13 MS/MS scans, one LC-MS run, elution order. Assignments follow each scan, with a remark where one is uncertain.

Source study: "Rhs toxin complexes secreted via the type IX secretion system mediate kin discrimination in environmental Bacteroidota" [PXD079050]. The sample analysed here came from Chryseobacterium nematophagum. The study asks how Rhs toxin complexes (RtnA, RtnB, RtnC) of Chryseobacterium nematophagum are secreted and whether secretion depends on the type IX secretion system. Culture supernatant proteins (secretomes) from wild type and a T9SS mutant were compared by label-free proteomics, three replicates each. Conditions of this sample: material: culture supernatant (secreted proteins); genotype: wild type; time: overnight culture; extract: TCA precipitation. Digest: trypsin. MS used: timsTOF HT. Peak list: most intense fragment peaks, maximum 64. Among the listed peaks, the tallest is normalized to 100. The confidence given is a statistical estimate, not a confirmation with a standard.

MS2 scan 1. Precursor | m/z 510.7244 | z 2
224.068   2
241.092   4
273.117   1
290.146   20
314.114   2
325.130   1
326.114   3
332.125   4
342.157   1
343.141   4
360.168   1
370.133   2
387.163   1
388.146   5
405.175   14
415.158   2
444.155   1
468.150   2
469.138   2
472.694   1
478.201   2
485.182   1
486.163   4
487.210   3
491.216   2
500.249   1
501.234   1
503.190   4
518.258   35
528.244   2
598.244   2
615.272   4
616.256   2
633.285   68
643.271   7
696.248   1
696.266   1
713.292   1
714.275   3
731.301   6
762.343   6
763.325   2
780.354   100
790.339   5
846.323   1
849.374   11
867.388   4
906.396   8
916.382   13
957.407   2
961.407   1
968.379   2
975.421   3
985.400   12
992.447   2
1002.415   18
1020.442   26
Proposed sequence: NGS[Dehydrated]FDIDDR
Assignment confidence: moderate
Observed mass: 1019.434 Da
Ions assigned: 290.146: y2 | 405.175: y3 | 518.258: y4 | 633.285: y5 | 780.354: y6 | 849.374: y7 | 906.396: y8 | 241.092: b3 | 503.190: b5 | 731.301: b7 | 846.323: b8 | 273.117: y2-NH3 | 387.163: y3-H2O | 388.146: y3-NH3 | 500.249: y4-H2O | 501.234: y4-NH3 | 615.272: y5-H2O | 616.256: y5-NH3 | 762.343: y6-H2O | 763.325: y6-NH3 | 224.068: b3-NH3 | 485.182: b5-H2O | 486.163: b5-NH3 | 713.292: b7-H2O | 714.275: b7-NH3 | 1020.442: prec | 314.114: internal S[Dehydrated]FD-H2O | 332.125: internal S[Dehydrated]FD | 491.216: internal FDID

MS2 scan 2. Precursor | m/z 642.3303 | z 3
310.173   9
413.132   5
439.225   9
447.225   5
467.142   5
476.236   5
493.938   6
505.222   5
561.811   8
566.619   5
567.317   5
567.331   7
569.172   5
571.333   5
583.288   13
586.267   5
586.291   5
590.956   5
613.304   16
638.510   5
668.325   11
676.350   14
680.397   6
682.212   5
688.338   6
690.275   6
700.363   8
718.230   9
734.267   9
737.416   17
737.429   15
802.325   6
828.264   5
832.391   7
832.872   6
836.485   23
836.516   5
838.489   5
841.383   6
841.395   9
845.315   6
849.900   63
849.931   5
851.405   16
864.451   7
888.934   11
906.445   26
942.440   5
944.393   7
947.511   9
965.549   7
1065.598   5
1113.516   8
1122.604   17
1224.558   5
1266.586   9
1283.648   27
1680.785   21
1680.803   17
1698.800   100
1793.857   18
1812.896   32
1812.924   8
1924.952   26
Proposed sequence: IIN[Ammonia-loss]YSNDGTQVGLKEYK
Assignment confidence: moderate
Could also be: IINYSN[Ammonia-loss]DGTQVGLKEYK (very low)
Observed mass: 1923.969 Da
Ions assigned, assuming the first: 310.173: y2 | 439.225: y3 | 567.317: y4 | 680.397: y5 | 737.416: y6 | 836.485: y7 | 1065.598: y9 | 1122.604: y10 | 561.811: y10++ | 676.350: y12++ | 1698.800: y15 | 849.900: y15++ | 906.445: y16++ | 688.338: b6 | 947.511: y8-NH3 | 1680.785: y15-H2O | 841.383: y15-NH3++ | 1793.857: y16-H2O | 944.393: b9-NH3

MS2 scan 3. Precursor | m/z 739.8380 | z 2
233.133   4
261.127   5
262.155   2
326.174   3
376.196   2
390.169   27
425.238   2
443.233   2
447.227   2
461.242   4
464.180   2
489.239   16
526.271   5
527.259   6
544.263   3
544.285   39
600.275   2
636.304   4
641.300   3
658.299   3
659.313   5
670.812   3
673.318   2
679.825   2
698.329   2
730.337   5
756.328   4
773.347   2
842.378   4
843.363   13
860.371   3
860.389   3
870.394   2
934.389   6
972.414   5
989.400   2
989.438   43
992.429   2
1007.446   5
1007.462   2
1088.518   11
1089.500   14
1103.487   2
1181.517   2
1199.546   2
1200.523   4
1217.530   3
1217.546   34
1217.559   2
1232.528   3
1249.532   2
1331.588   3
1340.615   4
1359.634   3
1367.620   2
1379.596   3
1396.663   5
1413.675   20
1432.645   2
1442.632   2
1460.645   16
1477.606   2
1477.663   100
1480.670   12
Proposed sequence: M[Oxidation]IEVFSN[Ammonia-loss]DPANSR
Assignment confidence: moderate
Observed mass: 1477.661 Da
Ions assigned: 262.155: y2 | 376.196: y3 | 447.227: y4 | 544.285: y5 | 659.313: y6 | 756.328: y7 | 843.363: y8 | 1089.500: y10 | 261.127: b2 | 390.169: b3 | 489.239: b4 | 636.304: b5 | 1103.487: b10 | 1217.530: b11 | 526.271: y5-H2O | 527.259: y5-NH3 | 641.300: y6-H2O | 972.414: y9-H2O | 1200.523: y11-H2O | 326.174: b3-CH4SO | 425.238: b4-CH4SO | 233.133: a2 | 461.242: a4

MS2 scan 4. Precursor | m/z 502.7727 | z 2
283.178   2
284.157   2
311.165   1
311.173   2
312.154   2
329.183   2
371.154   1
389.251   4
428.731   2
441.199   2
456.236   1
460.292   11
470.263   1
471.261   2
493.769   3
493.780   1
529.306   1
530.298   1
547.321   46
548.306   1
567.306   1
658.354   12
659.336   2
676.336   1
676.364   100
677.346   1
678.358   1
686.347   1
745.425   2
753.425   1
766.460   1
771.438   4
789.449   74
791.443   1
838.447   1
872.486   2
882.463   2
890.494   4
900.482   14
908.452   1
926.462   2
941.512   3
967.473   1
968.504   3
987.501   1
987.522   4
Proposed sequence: NTLESATLR
Assignment confidence: very high
Mods: none
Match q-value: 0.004
Observed mass: 1003.531 Da
Order not shown by the fragments: T7-R9
Ions assigned: 389.251: y3 | 460.292: y4 | 547.321: y5 | 676.364: y6 | 789.449: y7 | 890.494: y8 | 329.183: b3 | 529.306: y5-H2O | 530.298: y5-NH3 | 658.354: y6-H2O | 659.336: y6-NH3 | 771.438: y7-H2O | 872.486: y8-H2O | 311.173: b3-H2O | 312.154: b3-NH3 | 441.199: b4-NH3 | 493.769: prec-H2O++

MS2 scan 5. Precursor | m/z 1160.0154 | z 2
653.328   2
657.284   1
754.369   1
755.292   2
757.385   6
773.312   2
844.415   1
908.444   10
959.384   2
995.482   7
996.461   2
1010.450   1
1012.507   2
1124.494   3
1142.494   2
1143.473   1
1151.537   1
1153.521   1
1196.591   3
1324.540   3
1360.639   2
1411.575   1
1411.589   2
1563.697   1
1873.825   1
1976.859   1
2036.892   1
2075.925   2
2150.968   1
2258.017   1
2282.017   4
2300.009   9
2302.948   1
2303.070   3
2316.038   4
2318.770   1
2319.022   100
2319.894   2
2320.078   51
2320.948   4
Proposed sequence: ENVGSGNN[Deamidated]WTTYSPGTGSFNTK
Assignment confidence: low
Could also be: ENVGSGN[Deamidated]NWTTYSPGTGSFNTK (very low)
Observed mass: 2318.016 Da
Ions assigned, assuming the first: 653.328: y6 | 754.369: y7 | 908.444: y9 | 995.482: y10 | 1360.639: y13 | 1976.859: y19 | 2075.925: y20 | 773.312: b8 | 959.384: b9 | 1324.540: b12 | 1411.575: b13 | 755.292: b8-H2O | 1143.473: b11-H2O | 2319.022: prec

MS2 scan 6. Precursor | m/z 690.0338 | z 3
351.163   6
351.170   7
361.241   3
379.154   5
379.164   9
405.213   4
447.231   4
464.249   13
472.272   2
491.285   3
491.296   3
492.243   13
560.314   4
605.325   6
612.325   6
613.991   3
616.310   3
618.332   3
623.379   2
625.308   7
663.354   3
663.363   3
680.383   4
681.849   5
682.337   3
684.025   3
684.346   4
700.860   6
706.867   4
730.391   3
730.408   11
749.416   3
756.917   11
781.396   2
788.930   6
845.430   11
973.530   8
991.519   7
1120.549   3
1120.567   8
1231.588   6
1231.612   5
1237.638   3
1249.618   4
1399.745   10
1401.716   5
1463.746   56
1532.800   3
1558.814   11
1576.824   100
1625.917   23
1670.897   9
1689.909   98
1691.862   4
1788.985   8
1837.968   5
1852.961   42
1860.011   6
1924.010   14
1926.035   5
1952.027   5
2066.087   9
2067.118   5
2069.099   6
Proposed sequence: SGAYLLTLEM[Oxidation]KDGT[Dehydrated]TQTIK
Assignment confidence: low
Could also be: SGAYLLTLEM[Oxidation]KDGTT[Dehydrated]QTIK (low); SGAYLLTLEM[Oxidation]KD[Dehydrated]GTTQTIK (very low)
Observed mass: 2067.080 Da
Ions assigned, assuming the first: 361.241: y3 | 730.408: y7 | 845.430: y8 | 973.530: y9 | 1120.567: y10 | 1249.618: y11 | 625.308: y11++ | 681.849: y12++ | 1463.746: y13 | 1576.824: y14 | 788.930: y14++ | 1689.909: y15 | 1852.961: y16 | 618.332: y16+++ | 1924.010: y17 | 379.164: b4 | 492.243: b5 | 605.325: b6 | 612.325: b11++ | 472.272: y4-NH3 | 1231.588: y11-H2O | 616.310: y11-H2O++ | 1399.745: y13-CH4SO | 1558.814: y14-H2O | 756.917: y14-CH4SO++ | 1625.917: y15-CH4SO | 1860.011: y17-CH4SO | 781.396: b15-H2O++ | 351.163: a4 | 464.249: a5 | 684.025: prec-H2O+++ | 684.346: prec-NH3+++ | 405.213: internal GAYL | 491.285: internal YLLT

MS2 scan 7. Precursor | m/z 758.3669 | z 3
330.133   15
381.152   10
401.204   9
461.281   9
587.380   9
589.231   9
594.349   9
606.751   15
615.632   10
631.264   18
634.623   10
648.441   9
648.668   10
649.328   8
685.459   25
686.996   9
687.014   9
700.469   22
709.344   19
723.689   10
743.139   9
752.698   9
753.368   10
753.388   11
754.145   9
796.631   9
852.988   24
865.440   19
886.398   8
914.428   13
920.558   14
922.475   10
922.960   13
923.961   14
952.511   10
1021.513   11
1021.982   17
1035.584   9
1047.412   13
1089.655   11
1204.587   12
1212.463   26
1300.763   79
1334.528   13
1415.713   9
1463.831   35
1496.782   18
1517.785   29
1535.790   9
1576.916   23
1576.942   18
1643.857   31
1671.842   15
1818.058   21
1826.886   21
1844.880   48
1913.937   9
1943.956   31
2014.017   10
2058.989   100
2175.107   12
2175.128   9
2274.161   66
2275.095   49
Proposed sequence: DVDVN[Deamidated]GHAENWDGYLQAIKK
Assignment confidence: high
Mods: deamidation on N5
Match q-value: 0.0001
Observed mass: 2272.079 Da
Order not shown by the fragments: D1-V2, G6-H7, A8-W11, G13-Y14, Q16-K20
Ions assigned: 587.380: y5 | 700.469: y6 | 920.558: y8 | 1035.584: y9 | 1535.790: y13 | 865.440: y15++ | 1844.880: y16 | 922.960: y16++ | 1943.956: y17 | 2058.989: y18 | 330.133: b3 | 1517.785: y13-H2O | 1826.886: y16-H2O | 914.428: y16-NH3++ | 752.698: prec-NH3+++ | 381.152: internal N[Deamidated]GHA

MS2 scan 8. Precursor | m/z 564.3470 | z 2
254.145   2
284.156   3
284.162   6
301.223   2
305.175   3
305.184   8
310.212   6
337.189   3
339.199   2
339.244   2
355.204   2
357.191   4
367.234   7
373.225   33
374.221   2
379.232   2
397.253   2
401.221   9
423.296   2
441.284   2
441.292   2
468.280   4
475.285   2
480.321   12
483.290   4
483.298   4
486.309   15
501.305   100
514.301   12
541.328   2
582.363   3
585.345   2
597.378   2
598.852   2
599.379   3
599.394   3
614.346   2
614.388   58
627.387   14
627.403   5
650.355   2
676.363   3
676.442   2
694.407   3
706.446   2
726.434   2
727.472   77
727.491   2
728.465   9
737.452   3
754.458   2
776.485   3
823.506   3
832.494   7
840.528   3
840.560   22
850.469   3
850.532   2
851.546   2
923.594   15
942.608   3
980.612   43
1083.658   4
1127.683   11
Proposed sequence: FGT[Dehydrated]LLIPVSAK
Assignment confidence: high
Mods: dehydration on T3
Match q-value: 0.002
Observed mass: 1126.679 Da
Order not shown by the fragments: P7-V8, S9-K11
Ions assigned: 305.184: y3 | 501.305: y5 | 614.388: y6 | 727.472: y7 | 840.560: y8 | 923.594: y9 | 980.612: y10 | 401.221: b4 | 514.301: b5 | 627.387: b6 | 823.506: b8 | 483.290: y5-H2O | 373.225: a4 | 486.309: a5 | 599.394: a6 | 1127.683: prec | 284.162: internal PVS | 310.212: internal T[Dehydrated]LL | 367.234: internal GT[Dehydrated]LL | 423.296: internal T[Dehydrated]LLI

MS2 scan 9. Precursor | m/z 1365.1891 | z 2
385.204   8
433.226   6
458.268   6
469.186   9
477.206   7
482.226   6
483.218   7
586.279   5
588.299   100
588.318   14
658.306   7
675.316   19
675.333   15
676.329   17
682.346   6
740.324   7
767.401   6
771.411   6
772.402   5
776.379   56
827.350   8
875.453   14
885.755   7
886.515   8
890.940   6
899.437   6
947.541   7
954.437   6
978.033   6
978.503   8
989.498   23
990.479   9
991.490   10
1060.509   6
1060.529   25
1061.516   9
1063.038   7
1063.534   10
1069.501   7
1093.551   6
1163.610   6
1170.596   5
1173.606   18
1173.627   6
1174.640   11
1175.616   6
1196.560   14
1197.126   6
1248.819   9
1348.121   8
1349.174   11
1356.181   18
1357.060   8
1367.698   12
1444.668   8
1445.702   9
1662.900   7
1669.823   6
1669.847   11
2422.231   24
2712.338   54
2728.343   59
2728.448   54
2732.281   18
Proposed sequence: GVPPC[Carbamidomethyl]NNSQLQFTLLANVTSPTVNSA
Assignment confidence: high
Mods: carbamidomethylation on C5
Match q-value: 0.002
Observed mass: 2728.364 Da
Order not shown by the fragments: G1-L10, Q11-L14, P21-A26
Ions assigned: 588.299: y6 | 675.333: y7 | 776.379: y8 | 875.453: y9 | 989.498: y10 | 1060.529: y11 | 1173.606: y12 | 1662.900: y16 | 1669.847: b15 | 658.306: y7-NH3 | 2422.231: b23-NH3 | 1356.181: prec-H2O++ | 469.186: internal PPC[Carbamidomethyl]N

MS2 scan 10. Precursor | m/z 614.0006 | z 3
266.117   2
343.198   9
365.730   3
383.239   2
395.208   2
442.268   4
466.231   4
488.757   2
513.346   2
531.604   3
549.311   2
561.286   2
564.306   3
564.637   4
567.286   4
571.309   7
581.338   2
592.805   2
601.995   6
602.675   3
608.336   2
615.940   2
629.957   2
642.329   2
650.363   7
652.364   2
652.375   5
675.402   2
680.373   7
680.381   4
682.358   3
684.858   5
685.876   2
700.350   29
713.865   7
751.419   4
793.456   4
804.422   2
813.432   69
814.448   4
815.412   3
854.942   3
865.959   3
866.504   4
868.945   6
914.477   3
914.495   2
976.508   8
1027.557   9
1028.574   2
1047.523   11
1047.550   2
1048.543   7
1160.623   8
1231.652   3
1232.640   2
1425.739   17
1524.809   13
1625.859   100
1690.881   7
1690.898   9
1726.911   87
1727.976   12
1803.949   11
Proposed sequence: ITTVGHAIAYIEEVVN[Ammonia-loss]K
Assignment confidence: moderate
Observed mass: 1838.980 Da
Ions assigned: 343.198: y3 | 442.268: y4 | 571.309: y5 | 700.350: y6 | 813.432: y7 | 976.508: y8 | 488.757: y8++ | 1047.523: y9 | 1160.623: y10 | 1231.652: y11 | 684.858: y12++ | 1425.739: y13 | 1524.809: y14 | 1625.859: y15 | 1726.911: y16 | 680.373: b7 | 793.456: b8 | 1027.557: b10 | 804.422: y15-H2O++ | 854.942: y16-H2O++ | 652.375: a7

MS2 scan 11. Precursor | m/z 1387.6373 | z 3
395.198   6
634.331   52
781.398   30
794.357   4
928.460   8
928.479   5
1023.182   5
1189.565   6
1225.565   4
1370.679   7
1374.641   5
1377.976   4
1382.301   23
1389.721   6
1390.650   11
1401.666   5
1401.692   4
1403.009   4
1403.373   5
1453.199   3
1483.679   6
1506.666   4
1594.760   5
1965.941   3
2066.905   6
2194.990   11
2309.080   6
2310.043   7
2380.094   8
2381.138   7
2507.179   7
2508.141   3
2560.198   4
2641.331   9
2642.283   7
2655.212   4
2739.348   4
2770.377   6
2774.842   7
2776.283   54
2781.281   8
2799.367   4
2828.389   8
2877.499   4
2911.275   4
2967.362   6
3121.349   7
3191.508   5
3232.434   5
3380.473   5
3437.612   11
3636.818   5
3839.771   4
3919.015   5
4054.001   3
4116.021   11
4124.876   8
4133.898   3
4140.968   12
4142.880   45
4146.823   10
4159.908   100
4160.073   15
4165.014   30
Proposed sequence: SNVGTFSTGLDDPTNFGAALQYTC[Carbamidomethyl]TNNGNTLFFPAAGYR as its M+1 isotope
Assignment confidence: very low
Could also be: SNVGTFSTGLDDPTNFGAALQYTC[Carbamidomethyl]TNN[Deamidated]GNTLFFPAAGYR (very low); SNVGTFSTGLDDPTNFGAALQ[Deamidated]YTC[Carbamidomethyl]TNNGNTLFFPAAGYR (very low)
Observed mass: 4159.890 Da (M+1 peak)
Ions assigned, assuming the first: 395.198: y3 | 634.331: y6 | 781.398: y7 | 928.460: y8 | 2066.905: y18 | 2194.990: y19 | 1225.565: y22++ | 2507.179: y23 | 1483.679: y27++ | 794.357: b8 | 1506.666: b15 | 1965.941: b20 | 3232.434: b31 | 1374.641: b14-H2O | 4159.908: prec

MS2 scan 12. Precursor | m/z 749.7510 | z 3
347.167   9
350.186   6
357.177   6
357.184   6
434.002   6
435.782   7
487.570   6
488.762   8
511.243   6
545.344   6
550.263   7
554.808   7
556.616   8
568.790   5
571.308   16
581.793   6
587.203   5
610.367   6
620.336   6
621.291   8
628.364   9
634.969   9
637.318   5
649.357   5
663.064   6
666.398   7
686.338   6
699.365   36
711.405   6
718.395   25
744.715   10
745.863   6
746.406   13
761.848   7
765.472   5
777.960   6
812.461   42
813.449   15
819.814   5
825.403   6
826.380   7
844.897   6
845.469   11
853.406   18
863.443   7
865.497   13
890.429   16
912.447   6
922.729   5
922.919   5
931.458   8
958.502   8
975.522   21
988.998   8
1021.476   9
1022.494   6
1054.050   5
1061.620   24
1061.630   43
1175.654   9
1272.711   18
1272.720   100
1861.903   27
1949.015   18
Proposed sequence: TQLDIQIYPNPVTEILYVK
Assignment confidence: high
Mods: none
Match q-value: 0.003
Observed mass: 2246.231 Da
Order not shown by the fragments: T1-I5, P11-V12, T13-K19
Ions assigned: 865.497: y7 | 1061.620: y9 | 1175.654: y10 | 1272.720: y11 | 718.395: y12++ | 571.308: b5 | 699.365: b6 | 812.461: b7 | 975.522: b8 | 958.502: b8-NH3 | 357.177: internal QLD

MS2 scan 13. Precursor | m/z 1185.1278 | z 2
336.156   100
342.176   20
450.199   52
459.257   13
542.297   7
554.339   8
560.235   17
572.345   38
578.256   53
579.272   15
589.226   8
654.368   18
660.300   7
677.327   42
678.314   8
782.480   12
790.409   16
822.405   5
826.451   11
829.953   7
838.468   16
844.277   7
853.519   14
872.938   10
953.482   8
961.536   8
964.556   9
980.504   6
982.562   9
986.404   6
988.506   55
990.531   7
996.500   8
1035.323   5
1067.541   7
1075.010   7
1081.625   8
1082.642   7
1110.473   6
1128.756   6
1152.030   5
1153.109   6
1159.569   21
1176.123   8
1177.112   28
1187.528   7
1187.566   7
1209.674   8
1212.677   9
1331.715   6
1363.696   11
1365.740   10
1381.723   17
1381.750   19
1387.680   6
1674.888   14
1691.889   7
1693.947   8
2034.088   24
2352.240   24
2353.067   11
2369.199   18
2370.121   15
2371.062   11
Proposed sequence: FTLPIPLAEVQ[Deamidated]GNPTIVQNPGY
Assignment confidence: high
Could also be: FTLPIPLAEVQGN[Deamidated]PTIVQNPGY (very low)
Mods: deamidation on Q11
Observed mass: 2368.241 Da
Order not shown by the fragments: F1-P4, P6-L7, G12-N13, P14-T15, P20-Y22
Ions assigned, assuming the first: 336.156: y3 | 450.199: y4 | 578.256: y5 | 677.327: y6 | 790.409: y7 | 988.506: y9 | 1159.569: y11 | 1387.680: y13 | 459.257: b4 | 572.345: b5 | 782.480: b7 | 853.519: b8 | 982.562: b9 | 1081.625: b10 | 1381.723: b13 | 2034.088: b19 | 660.300: y6-NH3 | 554.339: b5-H2O | 964.556: b9-H2O | 1674.888: b16-H2O | 1176.123: prec-H2O++ | 342.176: internal VQN